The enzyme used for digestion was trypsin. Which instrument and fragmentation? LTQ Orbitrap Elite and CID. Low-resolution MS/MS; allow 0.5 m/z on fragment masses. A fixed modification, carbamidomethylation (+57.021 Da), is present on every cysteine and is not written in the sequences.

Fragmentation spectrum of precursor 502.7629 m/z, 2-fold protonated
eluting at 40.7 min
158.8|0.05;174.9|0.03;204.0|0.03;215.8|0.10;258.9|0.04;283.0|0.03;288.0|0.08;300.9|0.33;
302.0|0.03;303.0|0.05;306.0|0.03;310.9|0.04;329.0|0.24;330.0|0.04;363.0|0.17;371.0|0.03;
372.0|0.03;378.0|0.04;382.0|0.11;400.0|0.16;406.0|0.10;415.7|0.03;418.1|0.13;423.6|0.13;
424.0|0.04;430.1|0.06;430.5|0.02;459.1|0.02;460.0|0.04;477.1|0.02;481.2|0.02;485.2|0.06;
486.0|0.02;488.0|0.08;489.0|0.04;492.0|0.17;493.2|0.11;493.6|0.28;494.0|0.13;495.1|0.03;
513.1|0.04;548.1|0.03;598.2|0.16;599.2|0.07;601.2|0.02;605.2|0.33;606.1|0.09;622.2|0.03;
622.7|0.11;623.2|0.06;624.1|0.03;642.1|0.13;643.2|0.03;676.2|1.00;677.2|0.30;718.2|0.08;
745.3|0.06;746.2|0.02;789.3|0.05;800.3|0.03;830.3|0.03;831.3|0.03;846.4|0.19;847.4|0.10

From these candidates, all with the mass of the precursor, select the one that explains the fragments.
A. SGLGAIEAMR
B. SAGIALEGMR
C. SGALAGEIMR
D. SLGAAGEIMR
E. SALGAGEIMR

Option B.

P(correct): 0.99
Annotation: 676.2 (y6), 605.2 (y5), 300.9 (a4), 677.2 (y6 13C), 493.6 (parent-H2O 2+), 329.0 (b4), 846.4 (y8), 363.0 (y3), 492.0 (y4), 400.0 (b5), 642.1 (b7), 423.6 (y8 2+), 382.0 (b5-H2O), 847.4 (y8 13C), 215.8 (b3), 606.1 (y5 13C), 288.0 (y2-H2O), 485.2 (a6), 303.0 (y5 2+), 789.3 (y7), 158.8 (b2), 513.1 (b6), 310.9 (b4-H2O), 643.2 (b7 13C), 306.0 (y2), 830.3 (b9), 459.1 (y9 2+)